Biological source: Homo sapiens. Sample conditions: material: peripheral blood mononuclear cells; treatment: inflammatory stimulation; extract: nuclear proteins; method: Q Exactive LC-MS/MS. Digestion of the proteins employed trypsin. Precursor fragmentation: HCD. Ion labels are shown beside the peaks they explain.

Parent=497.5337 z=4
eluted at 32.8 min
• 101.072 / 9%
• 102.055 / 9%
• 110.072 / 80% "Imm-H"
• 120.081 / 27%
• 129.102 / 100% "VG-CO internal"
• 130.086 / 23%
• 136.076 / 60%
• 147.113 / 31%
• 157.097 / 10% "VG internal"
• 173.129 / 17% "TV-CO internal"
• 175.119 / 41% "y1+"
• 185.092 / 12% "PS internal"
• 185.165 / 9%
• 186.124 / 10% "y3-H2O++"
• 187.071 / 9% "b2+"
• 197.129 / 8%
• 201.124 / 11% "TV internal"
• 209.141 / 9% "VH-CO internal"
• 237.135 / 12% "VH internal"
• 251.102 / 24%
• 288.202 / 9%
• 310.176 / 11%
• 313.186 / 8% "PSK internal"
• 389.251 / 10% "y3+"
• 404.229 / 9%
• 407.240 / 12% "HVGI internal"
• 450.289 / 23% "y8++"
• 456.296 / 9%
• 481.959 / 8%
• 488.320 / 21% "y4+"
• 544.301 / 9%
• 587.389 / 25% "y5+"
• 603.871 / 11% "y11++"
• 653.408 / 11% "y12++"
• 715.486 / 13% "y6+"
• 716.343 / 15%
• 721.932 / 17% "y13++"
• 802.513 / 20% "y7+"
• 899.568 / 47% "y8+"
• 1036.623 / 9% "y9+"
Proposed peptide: AN[+0.9840]GTTVHVGIHPSKVVITR
Confidence: very strong, 99%
Modifications: deamidation on N2
Molecular formula: C87H147N27O26
Share of listed intensity explained: 67%